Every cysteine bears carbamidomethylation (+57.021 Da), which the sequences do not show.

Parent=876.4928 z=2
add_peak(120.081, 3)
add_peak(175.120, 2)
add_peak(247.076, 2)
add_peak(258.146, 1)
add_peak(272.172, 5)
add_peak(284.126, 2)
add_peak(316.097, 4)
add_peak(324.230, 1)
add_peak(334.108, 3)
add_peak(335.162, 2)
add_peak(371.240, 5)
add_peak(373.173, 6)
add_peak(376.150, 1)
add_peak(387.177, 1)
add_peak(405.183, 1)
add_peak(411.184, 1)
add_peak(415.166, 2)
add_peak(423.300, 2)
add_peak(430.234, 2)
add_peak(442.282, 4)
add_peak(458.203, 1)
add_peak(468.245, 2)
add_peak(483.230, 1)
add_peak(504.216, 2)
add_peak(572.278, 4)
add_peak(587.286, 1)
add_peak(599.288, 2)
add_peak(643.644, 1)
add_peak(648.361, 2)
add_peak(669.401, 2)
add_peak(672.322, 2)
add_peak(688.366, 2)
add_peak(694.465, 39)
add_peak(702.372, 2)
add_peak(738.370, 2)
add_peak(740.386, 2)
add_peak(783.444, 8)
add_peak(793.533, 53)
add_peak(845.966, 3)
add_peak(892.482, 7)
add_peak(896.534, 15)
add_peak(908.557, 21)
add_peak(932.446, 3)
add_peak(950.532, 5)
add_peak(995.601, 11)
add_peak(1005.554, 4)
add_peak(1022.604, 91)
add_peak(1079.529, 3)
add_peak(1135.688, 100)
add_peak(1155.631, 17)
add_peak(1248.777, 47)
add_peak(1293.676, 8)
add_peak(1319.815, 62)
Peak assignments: {"y1 +R": 175.120, "y2 +P": 272.172, "y3 +V": 371.240, "y6 +PLL": 694.465, "y7 +V": 793.533, "y8 +D": 908.557, "y9 +N": 1022.604, "y10 +L": 1135.688, "y11 +L": 1248.777, "y12 +A": 1319.815, "b2 +MD": 247.076, "b3 +S": 334.108, "b5 +VA": 504.216, "b3-H2O": 316.097, "b4-H2O": 415.166, "b6-H2O": 599.288, "int. SVA": 258.146, "int. PLL": 324.230, "int. DSVA": 373.173, "int. VPLL": 423.300}
Best candidate: MDSVALLNDVPLLVPR
Estimated confidence: 99%
Mods: none
Chemical formula: C78H134N20O23S
Precursor mass error: +3.4 ppm
Explained intensity: 78%
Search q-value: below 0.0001
Protein's organism: Toxoplasma gondii
Precursor neutral mass: 1750.971 Da

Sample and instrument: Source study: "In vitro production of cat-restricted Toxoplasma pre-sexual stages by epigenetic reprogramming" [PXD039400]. Species in the dataset: Homo sapiens and Toxoplasma gondii RH. Proteolysis was carried out with trypsin. The mass spectrometer used for acquisition was Q Exactive HF.